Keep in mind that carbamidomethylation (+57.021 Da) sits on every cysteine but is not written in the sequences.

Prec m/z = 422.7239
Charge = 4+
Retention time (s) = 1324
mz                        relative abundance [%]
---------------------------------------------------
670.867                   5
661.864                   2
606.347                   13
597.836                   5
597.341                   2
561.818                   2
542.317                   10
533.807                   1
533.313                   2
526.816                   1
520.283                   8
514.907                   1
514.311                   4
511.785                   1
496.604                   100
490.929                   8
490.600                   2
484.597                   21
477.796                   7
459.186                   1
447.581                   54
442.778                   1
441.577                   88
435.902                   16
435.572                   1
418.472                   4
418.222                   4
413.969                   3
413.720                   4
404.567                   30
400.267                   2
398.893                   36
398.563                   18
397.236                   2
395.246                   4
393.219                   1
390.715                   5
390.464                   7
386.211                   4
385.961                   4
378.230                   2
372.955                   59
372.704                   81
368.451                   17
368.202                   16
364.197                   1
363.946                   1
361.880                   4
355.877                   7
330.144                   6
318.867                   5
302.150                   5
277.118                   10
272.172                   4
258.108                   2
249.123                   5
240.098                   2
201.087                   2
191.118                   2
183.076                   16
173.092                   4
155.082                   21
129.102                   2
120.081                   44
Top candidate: EAFEQEAKQINKPR - 99%
Modifications: none | Chemical formula: C73H118N22O24 | Calculated monoisotopic mass: 1686.8689 Da | Precursor mass error: -1.4 ppm | Bonds covered: 10 of 13 | Observed mass: 1686.866 Da | Residues the ladder does not order: A7-K8, Q9-I10, P13-R14
Explained peaks: 272.172 -> y2 | 400.267 -> y3 | 514.311 -> y4 | 378.230 -> y6++ | 477.796 -> y8++ | 318.867 -> y8+++ | 542.317 -> y9++ | 361.880 -> y9+++ | 606.347 -> y10++ | 404.567 -> y10+++ | 670.867 -> y11++ | 447.581 -> y11+++ | 496.604 -> y12+++ | 372.704 -> y12++++ | 520.283 -> y13+++ | 390.464 -> y13++++ | 201.087 -> b2 | 533.313 -> y9-H2O++ | 533.807 -> y9-NH3++ | 597.341 -> y10-H2O++ | 597.836 -> y10-NH3++ | 661.864 -> y11-H2O++ | 183.076 -> b2-H2O | 330.144 -> b3-H2O | 459.186 -> b4-H2O | 173.092 -> a2 | 418.222 -> precursor-H2O++++ | 418.472 -> precursor-NH3++++ | 240.098 -> int. EQ-H2O | 249.123 -> int. FE-CO | 258.108 -> int. EQ | 277.118 -> int. FE | 120.081 -> Imm-F | 372.955 -> y12++++ M+1 | 390.715 -> y13++++ M+1

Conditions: Recorded for this sample: run type: standard. Fragmentation was done with HCD. No biological sample was used; the peptides were synthesised.